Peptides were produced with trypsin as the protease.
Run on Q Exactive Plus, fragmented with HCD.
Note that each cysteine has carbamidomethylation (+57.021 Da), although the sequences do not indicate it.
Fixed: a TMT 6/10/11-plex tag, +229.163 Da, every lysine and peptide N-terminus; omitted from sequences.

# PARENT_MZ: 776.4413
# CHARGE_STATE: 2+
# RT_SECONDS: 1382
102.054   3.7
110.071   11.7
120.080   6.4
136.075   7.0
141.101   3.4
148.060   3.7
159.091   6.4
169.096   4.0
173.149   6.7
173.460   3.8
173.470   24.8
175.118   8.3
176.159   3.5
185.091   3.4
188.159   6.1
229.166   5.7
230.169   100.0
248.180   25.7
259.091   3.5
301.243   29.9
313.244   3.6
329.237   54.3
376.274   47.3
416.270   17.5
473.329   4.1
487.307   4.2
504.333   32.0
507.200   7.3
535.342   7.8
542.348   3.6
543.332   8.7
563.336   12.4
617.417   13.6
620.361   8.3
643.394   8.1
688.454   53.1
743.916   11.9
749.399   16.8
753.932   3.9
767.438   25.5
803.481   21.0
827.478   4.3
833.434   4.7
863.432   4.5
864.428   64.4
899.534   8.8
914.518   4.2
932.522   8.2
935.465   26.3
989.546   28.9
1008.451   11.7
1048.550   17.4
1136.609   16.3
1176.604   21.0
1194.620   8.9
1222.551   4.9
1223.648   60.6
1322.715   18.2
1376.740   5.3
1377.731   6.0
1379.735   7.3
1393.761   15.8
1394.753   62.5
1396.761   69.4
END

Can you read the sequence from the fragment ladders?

Neutral mass 1550.868 Da (precursor m/z 776.4413, 2+).

We read the y series from the C-terminus, starting from water plus a proton (19.018):
y1 376.274: +357.256 = K(+229.16)
y2 504.333: +128.059 = Q
y3 617.417: +113.084 = L/I
y4 688.454: +71.037 = A
y5 803.481: +115.027 = D
y6 932.522: +129.041 = E
y7 989.546: +57.024 = G
y8 1136.609: +147.063 = F
y9 1223.648: +87.039 = S
End of the y ladder to MH+: 328.23 = V with the terminal +229.16

Here is the b series, read from the N-terminus and starting from a proton (1.007):
b1 329.237: +328.230 = V with the terminal +229.16
b2 416.270: +87.033 = S
b3 563.336: +147.066 = F
b4 620.361: +57.025 = G
b5 749.399: +129.038 = E
b6 864.428: +115.029 = D
b7 935.465: +71.037 = A
b8 1048.550: +113.085 = L/I
b9 1176.604: +128.054 = Q
Difference between MH+ less water and the last b ion: 357.26 = K(+229.16)

The matched peptide reads VSFGEDALQK and has a calculated mass of 1550.871 Da. Note that the steps do not separate L from I.

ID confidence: 99%
Annotation: imm(E) (102.054), imm(F) (120.080), intact tag (230.169), a1 (301.243), b1 (329.237), y1 (376.274), b2 (416.270), y2-NH3 (487.307), y2 (504.333), a3 (535.342), b3 (563.336), y3 (617.417), b4 (620.361), y4 (688.454), b5 (749.399), precursor-H2O++ (767.438), y5 (803.481), b6 (864.428), y6-H2O (914.518), y6 (932.522), b7 (935.465), y7 (989.546), b8 (1048.550), y8 (1136.609), b9 (1176.604), y9 (1223.648)